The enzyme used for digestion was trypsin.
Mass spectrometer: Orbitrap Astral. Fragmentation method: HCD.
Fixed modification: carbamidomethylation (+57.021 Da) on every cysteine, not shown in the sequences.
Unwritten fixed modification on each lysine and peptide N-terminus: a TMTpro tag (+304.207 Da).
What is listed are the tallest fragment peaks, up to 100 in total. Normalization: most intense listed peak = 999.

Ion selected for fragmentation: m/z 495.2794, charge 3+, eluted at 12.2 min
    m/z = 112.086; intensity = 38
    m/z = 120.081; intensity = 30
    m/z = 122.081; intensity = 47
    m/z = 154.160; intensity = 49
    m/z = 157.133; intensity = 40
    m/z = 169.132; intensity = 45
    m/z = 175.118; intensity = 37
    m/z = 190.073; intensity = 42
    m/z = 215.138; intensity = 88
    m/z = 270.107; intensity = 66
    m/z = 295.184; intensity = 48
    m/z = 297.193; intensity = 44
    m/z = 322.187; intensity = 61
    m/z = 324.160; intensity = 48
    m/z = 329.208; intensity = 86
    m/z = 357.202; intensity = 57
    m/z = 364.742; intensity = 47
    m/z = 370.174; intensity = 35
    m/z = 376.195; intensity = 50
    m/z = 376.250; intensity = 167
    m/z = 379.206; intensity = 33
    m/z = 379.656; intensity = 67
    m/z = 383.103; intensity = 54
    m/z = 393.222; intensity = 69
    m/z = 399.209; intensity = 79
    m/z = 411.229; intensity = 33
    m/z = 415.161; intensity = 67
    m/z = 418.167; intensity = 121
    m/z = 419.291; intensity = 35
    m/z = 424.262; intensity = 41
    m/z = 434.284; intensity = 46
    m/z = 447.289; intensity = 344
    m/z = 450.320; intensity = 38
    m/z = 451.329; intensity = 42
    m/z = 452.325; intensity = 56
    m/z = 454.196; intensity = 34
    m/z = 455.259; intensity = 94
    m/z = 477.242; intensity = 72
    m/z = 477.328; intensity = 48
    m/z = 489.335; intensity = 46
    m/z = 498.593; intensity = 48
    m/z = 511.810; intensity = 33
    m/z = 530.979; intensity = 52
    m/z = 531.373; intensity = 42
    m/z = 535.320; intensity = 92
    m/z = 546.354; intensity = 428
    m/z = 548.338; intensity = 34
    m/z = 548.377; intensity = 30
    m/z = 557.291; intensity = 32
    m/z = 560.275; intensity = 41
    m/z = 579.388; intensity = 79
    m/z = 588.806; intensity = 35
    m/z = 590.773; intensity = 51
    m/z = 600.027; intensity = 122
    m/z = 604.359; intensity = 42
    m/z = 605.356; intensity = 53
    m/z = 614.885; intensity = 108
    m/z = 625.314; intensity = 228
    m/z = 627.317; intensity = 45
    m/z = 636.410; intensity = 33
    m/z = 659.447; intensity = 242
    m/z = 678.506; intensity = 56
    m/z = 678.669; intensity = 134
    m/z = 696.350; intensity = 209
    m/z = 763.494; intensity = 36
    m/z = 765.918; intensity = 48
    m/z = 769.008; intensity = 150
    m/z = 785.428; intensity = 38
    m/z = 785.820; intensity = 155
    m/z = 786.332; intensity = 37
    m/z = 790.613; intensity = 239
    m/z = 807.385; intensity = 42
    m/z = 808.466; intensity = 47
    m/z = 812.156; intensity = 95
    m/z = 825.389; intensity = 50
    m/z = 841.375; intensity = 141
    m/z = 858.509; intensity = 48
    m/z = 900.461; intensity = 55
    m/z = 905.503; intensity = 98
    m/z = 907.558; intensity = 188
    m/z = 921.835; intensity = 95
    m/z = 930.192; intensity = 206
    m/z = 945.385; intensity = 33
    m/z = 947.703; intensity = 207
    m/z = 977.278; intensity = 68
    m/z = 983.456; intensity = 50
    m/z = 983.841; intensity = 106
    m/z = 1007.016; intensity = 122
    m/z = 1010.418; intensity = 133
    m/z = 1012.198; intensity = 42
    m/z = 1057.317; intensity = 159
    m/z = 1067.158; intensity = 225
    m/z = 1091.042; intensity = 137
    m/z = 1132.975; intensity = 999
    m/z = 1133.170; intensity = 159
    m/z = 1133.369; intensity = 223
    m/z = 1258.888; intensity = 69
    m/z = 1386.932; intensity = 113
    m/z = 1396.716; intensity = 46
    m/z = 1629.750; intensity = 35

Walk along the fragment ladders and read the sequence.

Precursor m/z 495.2794 at 3+ works out to 1482.816 Da neutral mass.

For the y series, read from the C-terminus and start from water plus a proton (19.018):
y1 175.118: +156.100 = R
y2 322.187: +147.069 = F
y3 393.222: +71.035 = A
y5 625.314: +232.092 = maybe M + T; order not shown
y6 696.350: +71.036 = A
y7 825.389: +129.039 = E
Between the last y ion and the whole peptide (MH+): 658.43 = a stretch that the mass alone does not identify

b fragments, read from the N-terminus, starting with one proton (1.007):
b1 376.250: +375.243 = A with the terminal +304.21
b2 447.289: +71.039 = A
b3 546.354: +99.065 = V
b4 659.447: +113.093 = L/I

These singly charged ions give only part of the sequence: AAVLEA{232.092}AFR. I and L are not distinguished.

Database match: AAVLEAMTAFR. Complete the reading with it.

MT weighs 232.088, for the gap of 232.092.
Its calculated mass is 1482.819 Da, and the precursor gives 1482.816.

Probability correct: 99%
Labelled peaks: 546.354 (b3); 447.289 (b2); 659.447 (b4); 625.314 (y5); 696.350 (y6); 376.250 (b1); 477.242 (y4-NH3); 393.222 (y3); 322.187 (y2); 825.389 (y7); 376.195 (y3-NH3); 807.385 (y7-H2O); 112.086 (R-NH3 immonium); 175.118 (y1); 419.291 (a2); 120.081 (F immonium)